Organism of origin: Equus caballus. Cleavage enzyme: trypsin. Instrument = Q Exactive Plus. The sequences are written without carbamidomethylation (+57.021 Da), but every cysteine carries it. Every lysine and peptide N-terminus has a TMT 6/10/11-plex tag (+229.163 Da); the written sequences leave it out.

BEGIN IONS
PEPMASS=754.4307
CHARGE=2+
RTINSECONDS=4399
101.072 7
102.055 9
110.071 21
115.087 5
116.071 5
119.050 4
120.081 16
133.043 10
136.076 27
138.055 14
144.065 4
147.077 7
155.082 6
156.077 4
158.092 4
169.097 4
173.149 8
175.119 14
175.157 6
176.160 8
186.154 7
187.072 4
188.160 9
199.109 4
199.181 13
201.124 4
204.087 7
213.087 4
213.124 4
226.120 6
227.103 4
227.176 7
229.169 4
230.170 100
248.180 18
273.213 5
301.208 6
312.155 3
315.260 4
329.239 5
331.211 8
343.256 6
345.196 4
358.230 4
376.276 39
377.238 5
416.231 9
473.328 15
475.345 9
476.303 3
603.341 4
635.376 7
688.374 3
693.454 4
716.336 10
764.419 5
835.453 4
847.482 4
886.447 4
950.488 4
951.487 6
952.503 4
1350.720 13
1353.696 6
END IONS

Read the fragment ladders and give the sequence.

Precursor record: m/z 754.4307 | charge 2+ | neutral mass 1506.847 Da.

y ions read from the C-terminal end; the starting point is water plus a proton (19.018):
y1 376.276: +357.258 = K(+229.16)
y2 475.345: +99.069 = V
y4 693.454: +218.109 = maybe A + F; order not shown
Difference between MH+ and the last y ion: 814.40 = an unassigned stretch

b ladder, read from the N-terminal end, beginning with a proton (1.007):
b1 301.208: +300.201 = A with the terminal +229.16
b2 416.231: +115.023 = D
b(n) 716.336: +300.105 = maybe H + Y, or N + W; order not shown
b(n) 886.447: +170.111 = maybe A + V, or G + L/I; order not shown
Step from the last b ion to MH+ less water: 603.40 = an unassigned stretch

Joining the ladders at b 716.336 and y 693.454: 99.07 = V
Joining the ladders at b 886.447 and y 693.454: 71.04 = A
Joining the ladders at b 886.447 and y 475.345: 147.07 = F

Partial sequence: AD<gap 300.105>VAFVK.

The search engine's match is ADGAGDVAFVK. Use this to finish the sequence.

Gap 300.105 -> GAGD (300.107)
The whole peptide comes to 1506.845 Da, against 1506.847 measured.

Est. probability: 99%
Peak labels: 230.170 tag ion | 376.276 y1 | 120.081 imm. F | 716.336 b6 | 475.345 y2 | 416.231 b2 | 301.208 b1 | 273.213 a1 | 693.454 y4 | 886.447 b8